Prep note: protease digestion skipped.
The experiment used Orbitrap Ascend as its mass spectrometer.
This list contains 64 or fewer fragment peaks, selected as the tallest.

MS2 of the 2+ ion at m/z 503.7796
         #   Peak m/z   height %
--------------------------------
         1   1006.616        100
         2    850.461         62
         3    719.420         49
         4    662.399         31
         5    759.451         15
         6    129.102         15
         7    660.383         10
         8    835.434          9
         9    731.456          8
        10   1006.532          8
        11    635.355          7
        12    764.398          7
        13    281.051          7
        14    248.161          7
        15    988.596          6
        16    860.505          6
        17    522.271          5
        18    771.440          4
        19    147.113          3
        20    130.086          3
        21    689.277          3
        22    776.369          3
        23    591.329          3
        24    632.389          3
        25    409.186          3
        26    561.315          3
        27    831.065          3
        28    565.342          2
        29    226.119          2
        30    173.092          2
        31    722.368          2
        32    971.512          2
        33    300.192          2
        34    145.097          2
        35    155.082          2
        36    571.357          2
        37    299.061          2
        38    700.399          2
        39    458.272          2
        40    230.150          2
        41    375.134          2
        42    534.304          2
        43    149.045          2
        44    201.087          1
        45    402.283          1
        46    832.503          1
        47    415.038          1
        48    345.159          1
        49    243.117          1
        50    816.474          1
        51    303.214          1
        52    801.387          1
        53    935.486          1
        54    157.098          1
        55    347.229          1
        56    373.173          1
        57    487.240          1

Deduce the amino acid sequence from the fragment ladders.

Taking the precursor at m/z 503.7796 with its charge of 2+, we get a neutral mass of 1005.545 Da.

Here is the y series, read from the C-terminus and starting from water plus a proton (19.018):
y1 147.113: +128.095 = K
y2 303.214: +156.101 = R
y3 402.283: +99.069 = V
y4 565.342: +163.059 = Y
y5 662.399: +97.057 = P
y6 719.420: +57.021 = G
y7 850.461: +131.041 = M
Mass difference, last y ion to MH+: 156.09 = a gap that may be R, or G + V (this step gives no order)

For the b series, read from the N-terminus and start from a proton (1.007):
b? 157.098: +156.091 = a gap that may be R, or G + V (this step gives no order)
b? 345.159: +188.061 = a gap that may be G + M, or S + T (this step gives no order)

Result: {156.091}MGPYVRK, incomplete where a mass is shown.

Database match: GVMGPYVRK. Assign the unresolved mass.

GV accounts for the 156.091 gap (calc. 156.090).
The peptide's calculated mass is 1005.543 Da.

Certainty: 0.99
Peak annotations:
850.461 → y7
719.420 → y6
662.399 → y5
129.102 → a2
147.113 → y1
130.086 → y1-NH3
565.342 → y4
402.283 → y3
345.159 → b4
303.214 → y2
157.098 → b2
Probable second peptide in the scan: ATAELIM[Oxidation]SR (2+), giving b2 173.092, b4 373.173, y3 409.186, y4 522.271, y5 635.355, y6 764.398, y7 835.434